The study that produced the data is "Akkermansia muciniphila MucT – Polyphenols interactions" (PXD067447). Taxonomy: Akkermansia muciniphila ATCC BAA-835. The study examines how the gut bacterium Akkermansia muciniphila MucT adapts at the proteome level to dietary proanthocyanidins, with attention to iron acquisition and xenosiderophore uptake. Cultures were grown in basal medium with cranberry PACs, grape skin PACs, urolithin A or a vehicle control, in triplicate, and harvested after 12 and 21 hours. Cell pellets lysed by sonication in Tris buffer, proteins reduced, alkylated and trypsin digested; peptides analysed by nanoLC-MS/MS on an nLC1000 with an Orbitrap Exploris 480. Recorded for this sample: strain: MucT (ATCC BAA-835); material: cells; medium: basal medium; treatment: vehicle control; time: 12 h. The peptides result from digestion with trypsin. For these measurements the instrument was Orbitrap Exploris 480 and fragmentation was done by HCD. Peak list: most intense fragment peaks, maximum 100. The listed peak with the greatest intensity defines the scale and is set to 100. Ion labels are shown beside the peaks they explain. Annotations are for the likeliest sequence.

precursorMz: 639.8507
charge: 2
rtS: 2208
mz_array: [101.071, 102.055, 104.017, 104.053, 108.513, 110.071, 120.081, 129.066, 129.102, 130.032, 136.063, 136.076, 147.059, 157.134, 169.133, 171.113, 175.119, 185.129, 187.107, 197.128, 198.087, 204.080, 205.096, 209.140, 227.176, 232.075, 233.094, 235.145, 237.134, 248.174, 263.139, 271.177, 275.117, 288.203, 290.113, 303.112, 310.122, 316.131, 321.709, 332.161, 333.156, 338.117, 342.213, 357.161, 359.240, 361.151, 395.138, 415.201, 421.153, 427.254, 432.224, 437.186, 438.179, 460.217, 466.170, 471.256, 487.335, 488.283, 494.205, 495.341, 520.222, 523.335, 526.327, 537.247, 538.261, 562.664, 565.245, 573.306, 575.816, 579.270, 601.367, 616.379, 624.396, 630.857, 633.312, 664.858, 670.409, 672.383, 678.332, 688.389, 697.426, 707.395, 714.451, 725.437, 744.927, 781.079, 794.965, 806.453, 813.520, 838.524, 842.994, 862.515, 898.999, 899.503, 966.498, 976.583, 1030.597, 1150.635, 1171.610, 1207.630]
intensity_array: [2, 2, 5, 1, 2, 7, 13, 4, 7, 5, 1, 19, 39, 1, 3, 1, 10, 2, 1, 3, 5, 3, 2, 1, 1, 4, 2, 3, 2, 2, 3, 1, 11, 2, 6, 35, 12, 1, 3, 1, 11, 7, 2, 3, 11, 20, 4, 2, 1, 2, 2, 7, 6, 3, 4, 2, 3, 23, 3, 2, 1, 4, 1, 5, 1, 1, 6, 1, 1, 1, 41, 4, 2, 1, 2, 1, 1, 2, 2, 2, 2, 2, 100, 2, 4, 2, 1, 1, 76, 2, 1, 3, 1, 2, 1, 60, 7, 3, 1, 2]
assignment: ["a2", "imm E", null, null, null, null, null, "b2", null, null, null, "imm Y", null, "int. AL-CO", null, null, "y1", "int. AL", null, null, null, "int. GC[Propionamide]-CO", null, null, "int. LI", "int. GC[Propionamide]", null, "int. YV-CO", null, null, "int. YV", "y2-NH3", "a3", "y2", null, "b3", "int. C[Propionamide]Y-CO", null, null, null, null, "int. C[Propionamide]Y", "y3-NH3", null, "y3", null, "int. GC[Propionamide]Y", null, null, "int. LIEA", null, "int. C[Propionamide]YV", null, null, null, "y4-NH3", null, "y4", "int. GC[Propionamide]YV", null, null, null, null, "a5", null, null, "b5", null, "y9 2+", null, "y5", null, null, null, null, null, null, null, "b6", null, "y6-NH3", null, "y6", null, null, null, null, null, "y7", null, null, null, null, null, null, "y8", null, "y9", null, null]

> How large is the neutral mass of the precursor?
M = (m/z − 1.00728) × 2 = 1277.687 Da.

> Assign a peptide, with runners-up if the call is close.
  AGC[Propionamide]YVLIEALR: 90%